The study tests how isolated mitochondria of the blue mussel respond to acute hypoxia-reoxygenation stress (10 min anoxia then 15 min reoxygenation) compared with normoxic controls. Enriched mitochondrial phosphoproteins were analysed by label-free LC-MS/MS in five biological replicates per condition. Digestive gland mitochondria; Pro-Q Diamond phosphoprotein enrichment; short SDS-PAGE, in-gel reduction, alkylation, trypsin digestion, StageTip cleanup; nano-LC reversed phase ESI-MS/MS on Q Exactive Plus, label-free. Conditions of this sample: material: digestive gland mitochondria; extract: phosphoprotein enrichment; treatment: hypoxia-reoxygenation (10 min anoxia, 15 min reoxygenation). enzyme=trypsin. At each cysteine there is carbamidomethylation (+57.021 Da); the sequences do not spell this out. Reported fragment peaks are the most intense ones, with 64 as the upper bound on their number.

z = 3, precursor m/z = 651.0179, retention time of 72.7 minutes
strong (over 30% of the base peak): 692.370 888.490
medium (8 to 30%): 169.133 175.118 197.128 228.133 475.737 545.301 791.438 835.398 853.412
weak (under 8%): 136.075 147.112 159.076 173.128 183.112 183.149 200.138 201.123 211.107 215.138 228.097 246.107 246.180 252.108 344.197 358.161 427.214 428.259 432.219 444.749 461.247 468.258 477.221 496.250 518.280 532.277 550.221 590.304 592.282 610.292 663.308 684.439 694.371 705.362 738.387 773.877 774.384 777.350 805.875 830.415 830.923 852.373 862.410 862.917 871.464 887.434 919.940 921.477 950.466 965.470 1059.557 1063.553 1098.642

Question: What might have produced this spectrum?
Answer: SASLHNKDPLPVFLQER (near certain)

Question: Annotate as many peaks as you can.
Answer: {"159.076": "b2", "169.133": "int(PV-CO)", "173.128": "int(SL-CO)", "175.118": "y1", "183.112": "int(SL-H2O)", "197.128": "int(PV)", "201.123": "int(SL)", "228.097": "b3-H2O", "246.107": "b3", "252.108": "int(HN)", "344.197": "int(PVF)", "427.214": "b8++", "432.219": "y3", "444.749": "y7++", "468.258": "a5", "475.737": "b9++", "496.250": "b5", "532.277": "b10++", "545.301": "y4", "592.282": "b6-H2O", "610.292": "b6", "692.370": "y5", "738.387": "b7", "791.438": "y6", "835.398": "b8-H2O", "853.412": "b8", "871.464": "y7-NH3", "888.490": "y7", "950.466": "b9", "1063.553": "b10"}